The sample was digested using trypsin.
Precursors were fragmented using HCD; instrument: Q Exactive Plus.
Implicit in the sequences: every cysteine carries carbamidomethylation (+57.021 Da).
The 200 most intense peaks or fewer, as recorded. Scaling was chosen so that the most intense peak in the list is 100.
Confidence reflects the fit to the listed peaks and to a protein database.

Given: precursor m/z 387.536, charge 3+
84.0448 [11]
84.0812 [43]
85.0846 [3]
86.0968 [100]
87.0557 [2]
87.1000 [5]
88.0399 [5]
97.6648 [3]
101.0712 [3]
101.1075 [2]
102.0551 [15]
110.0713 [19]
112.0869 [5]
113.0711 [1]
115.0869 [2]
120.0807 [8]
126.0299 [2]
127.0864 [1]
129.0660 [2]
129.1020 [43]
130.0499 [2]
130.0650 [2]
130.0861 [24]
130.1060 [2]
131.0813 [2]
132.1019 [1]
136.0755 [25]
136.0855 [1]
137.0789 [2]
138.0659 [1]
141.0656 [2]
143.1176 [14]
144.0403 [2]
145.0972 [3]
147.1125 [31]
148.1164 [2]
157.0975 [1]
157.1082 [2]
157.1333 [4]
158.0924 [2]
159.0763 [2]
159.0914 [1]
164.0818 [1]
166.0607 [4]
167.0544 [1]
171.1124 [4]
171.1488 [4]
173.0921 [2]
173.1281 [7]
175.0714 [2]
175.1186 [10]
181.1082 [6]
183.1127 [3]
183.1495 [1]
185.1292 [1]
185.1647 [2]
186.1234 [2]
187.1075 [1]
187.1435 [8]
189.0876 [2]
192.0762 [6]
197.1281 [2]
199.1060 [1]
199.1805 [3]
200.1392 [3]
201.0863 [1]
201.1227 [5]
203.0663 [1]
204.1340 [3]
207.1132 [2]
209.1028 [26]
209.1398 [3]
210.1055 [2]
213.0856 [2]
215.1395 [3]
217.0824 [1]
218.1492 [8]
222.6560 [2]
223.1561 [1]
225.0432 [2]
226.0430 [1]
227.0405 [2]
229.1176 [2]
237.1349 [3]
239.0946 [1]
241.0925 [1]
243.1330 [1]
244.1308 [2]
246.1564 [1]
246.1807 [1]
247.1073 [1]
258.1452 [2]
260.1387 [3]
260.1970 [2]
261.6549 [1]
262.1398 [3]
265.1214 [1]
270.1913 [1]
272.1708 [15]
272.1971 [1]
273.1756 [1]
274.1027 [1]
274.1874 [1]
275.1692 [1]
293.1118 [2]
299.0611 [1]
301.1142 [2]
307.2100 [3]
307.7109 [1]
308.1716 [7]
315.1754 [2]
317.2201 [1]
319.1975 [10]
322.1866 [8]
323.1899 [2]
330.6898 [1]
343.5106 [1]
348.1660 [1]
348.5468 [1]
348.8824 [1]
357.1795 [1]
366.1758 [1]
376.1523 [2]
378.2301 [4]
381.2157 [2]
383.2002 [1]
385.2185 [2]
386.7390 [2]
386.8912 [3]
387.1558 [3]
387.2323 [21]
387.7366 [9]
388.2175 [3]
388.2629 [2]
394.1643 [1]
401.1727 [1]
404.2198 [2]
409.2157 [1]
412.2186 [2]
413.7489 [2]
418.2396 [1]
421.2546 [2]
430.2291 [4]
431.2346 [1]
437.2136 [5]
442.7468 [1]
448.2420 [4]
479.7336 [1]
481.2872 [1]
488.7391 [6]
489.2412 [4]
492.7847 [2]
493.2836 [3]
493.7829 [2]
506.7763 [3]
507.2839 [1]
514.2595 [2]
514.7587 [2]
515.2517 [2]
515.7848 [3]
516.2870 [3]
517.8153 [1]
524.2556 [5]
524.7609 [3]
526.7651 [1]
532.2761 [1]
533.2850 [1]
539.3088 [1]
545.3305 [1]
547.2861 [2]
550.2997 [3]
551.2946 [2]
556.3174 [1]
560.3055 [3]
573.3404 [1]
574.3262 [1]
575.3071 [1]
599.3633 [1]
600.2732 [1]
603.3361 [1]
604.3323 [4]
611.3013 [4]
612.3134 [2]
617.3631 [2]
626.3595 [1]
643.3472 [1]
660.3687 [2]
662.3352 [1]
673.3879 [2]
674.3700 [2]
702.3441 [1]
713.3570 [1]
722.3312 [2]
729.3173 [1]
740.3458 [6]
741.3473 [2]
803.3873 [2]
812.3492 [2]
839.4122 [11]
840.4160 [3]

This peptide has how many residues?
It has 10 residues.

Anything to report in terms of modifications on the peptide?
No.

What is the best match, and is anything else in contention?
IAHVEYETAK
P(correct): 99%
Other candidates: none in contention

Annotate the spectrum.
84.04 (Imm-E-H2O), 84.08 (Imm-K-NH3), 85.08 (Imm-K-NH3 iso1), 86.10 (Imm-L/I), 87.10 (Imm-L/I iso1), 101.11 (Imm-K), 102.06 (Imm-E), 110.07 (Imm-H), 129.10 (y1-H2O), 130.09 (y1-NH3), 136.08 (Imm-Y), 137.08 (Imm-Y iso1), 145.10 (internal TA-CO), 147.11 (y1), 148.12 (y1 iso1), 157.13 (a2), 173.09 (internal TA), 181.11 (internal AH-CO), 185.13 (b2), 200.14 (y2-H2O), 201.12 (y2-NH3), 209.10 (internal AH), 209.14 (internal HV-CO), 210.11 (internal AH iso1), 218.15 (y2), 229.12 (internal VE), 237.13 (internal HV), 293.11 (internal EY), 308.17 (internal AHV), 319.20 (y3), 322.19 (b3), 323.19 (b3 iso1), 348.17 (internal HVE-H2O), 357.18 (b6++), 366.18 (internal HVE), 421.25 (b4), 430.23 (y4-H2O), 431.23 (y4-H2O iso1), 437.21 (internal AHVE), 448.24 (y4), 479.73 (y8-H2O++), 488.74 (y8++), 489.24 (y8++ iso1), 515.25 (y9-H2O++), 524.26 (y9++), 524.76 (y9++ iso1), 550.30 (b5), 611.30 (y5), 713.36 (b6), 722.33 (y6-H2O), 740.35 (y6), 741.35 (y6 iso1), 839.41 (y7), 840.42 (y7 iso1)

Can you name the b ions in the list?
b2, b3, b4, b5 and b6.